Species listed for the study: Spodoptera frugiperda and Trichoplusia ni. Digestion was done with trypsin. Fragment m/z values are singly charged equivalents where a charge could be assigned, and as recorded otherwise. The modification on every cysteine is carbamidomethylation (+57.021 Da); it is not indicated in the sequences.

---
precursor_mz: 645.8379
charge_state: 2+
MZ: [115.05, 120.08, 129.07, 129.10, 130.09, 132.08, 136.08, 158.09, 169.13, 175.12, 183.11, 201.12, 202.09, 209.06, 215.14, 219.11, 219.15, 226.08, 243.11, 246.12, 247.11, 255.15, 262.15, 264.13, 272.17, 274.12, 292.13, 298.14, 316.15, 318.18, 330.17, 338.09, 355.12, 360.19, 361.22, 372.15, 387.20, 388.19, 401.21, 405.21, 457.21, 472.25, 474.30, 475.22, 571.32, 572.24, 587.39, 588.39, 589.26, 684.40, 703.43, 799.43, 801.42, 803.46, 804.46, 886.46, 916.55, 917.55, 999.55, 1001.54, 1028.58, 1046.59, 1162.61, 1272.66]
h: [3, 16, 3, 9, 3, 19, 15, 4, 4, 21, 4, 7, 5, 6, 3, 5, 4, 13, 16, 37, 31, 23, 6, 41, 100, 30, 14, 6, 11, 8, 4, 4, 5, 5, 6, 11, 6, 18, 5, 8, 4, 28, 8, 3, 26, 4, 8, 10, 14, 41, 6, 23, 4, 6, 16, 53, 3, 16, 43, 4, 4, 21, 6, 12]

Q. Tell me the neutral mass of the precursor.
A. Multiplying (m/z − 1.00728) by 2 gives a neutral mass of 1289.661 Da.

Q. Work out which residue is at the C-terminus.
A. Arginine [R].

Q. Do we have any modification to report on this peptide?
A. No reportable modification.

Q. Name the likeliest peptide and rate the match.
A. QYLSDLVAEPR
Confidence: 0.99

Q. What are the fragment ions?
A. 136.08 is imm. Y; 158.09 is y1-NH3; 175.12 is y1; 183.11 is int(LS-H2O); 201.12 is int(LS); 255.15 is y2-NH3; 264.13 is a2; 272.17 is y2; 274.12 is b2-H2O; 292.13 is b2; 298.14 is int(AEP); 316.15 is int(LSD); 387.20 is b3-H2O; 388.19 is b3-NH3; 401.21 is y3; 405.21 is b3; 472.25 is y4; 475.22 is b4-NH3; 571.32 is y5; 684.40 is y6; 799.43 is y7; 801.42 is b7-H2O; 886.46 is y8; 999.55 is y9; 1162.61 is y10